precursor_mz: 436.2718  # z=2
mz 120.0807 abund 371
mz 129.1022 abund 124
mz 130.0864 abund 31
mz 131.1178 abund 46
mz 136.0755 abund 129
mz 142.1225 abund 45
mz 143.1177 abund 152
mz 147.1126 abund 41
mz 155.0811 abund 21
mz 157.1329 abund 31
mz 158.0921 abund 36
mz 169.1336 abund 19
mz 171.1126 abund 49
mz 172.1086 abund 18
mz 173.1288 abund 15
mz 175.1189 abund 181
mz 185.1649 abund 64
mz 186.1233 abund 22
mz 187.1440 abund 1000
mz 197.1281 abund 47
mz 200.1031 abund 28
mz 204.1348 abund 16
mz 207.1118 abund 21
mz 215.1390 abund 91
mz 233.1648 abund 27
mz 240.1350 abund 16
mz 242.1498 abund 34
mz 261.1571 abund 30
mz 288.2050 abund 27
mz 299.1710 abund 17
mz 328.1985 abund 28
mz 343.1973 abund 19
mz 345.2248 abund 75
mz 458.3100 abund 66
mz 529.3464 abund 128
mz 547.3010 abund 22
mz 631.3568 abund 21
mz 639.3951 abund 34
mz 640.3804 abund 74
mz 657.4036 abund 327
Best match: TIQALGLR (0.99)
Modifications: none
Molecular formula: C38H70N12O11
Theoretical neutral mass: 870.5287 Da
Share of listed intensity explained: 67%
Bonds covered: 6 of 7
Order not shown by the fragments: T1-I2
Peaks accounted for:
- 143.1177: int. LG-CO
- 158.0921: y1-NH3
- 171.1126: int. LG
- 172.1086: int. QA-CO
- 175.1189: y1
- 187.1440: a2
- 197.1281: b2-H2O
- 200.1031: int. QA
- 215.1390: b2
- 242.1498: int. IQ
- 288.2050: y2
- 328.1985: y3-NH3
- 343.1973: b3
- 345.2248: y3
- 458.3100: y4
- 529.3464: y5
- 640.3804: y6-NH3
- 657.4036: y6

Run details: Enzyme used for proteolysis: trypsin. Instrument used: Q Exactive HF. Fragmentation used: HCD.